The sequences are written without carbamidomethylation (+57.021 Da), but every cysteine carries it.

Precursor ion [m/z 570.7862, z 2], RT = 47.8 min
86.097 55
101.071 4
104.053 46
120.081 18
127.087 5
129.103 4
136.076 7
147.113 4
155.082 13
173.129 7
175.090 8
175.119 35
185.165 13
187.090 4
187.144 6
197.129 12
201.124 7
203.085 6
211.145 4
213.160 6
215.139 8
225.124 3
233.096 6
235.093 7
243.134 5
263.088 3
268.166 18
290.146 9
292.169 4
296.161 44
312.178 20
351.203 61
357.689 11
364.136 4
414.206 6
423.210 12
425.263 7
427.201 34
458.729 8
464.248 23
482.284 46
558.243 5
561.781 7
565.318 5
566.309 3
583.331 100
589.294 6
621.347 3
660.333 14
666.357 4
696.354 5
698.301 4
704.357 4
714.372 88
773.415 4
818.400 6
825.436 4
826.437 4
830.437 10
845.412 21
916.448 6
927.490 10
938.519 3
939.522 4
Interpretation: [Gln->pyro-Glu]-QLAMMTGLHR
Confidence: 99%
Lower-ranked matches: none
Modifications: cyclisation to pyroglutamate on the N-terminus
Chemical formula: C48H81N15O13S2
Monoisotopic mass: 1139.5580 Da
Protein: Sll1961 protein (sll1961, P73804)
Taxon: Synechocystis sp.
Precursor neutral mass: 1139.558 Da
Interpreted peaks:
86.097 55 imm(L/I)
101.071 4 imm(Q)
104.053 46 imm(M)
120.081 18 unassigned
127.087 5 unassigned
129.103 4 unassigned
136.076 7 unassigned
147.113 4 unassigned
155.082 13 unassigned
173.129 7 unassigned
175.090 8 int(AM-28)
175.119 35 y1
185.165 13 unassigned
187.090 4 unassigned
187.144 6 unassigned
197.129 12 a2
201.124 7 unassigned
203.085 6 int(AM)
211.145 4 unassigned
213.160 6 unassigned
215.139 8 unassigned
225.124 3 b2
233.096 6 int(MT)
235.093 7 int(MM-28)
243.134 5 unassigned
263.088 3 int(MM)
268.166 18 a3
290.146 9 unassigned
292.169 4 y5^2
296.161 44 b3
312.178 20 y2
351.203 61 unassigned
357.689 11 y6^2
364.136 4 int(MMT)
414.206 6 y7-18^2
423.210 12 y7^2
425.263 7 y3
427.201 34 b4
458.729 8 y8^2
464.248 23 unassigned
482.284 46 y4
558.243 5 b5
561.781 7 precursor-18^2
565.318 5 y5-18
566.309 3 y5-17
583.331 100 y5
589.294 6 unassigned
621.347 3 unassigned
660.333 14 unassigned
666.357 4 unassigned
696.354 5 unassigned
698.301 4 b7-18
704.357 4 unassigned
714.372 88 y6
773.415 4 unassigned
818.400 6 unassigned
825.436 4 unassigned
826.437 4 unassigned
830.437 10 unassigned
845.412 21 y7
916.448 6 y8
927.490 10 unassigned
938.519 3 unassigned
939.522 4 unassigned

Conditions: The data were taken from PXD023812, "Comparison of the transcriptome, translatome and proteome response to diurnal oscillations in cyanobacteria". The analysed material came from Synechocystis sp. PCC 6803 substr. GT-I. Sample conditions: strain: PCC 6803 substrain GT-I; material: cells; medium: BG-11; setting: turbidostat photobioreactor, artificial day-night light regime, 7% CO2. Digestion protease: trypsin. Mass spectrometer Q Exactive HF, fragmentation HCD.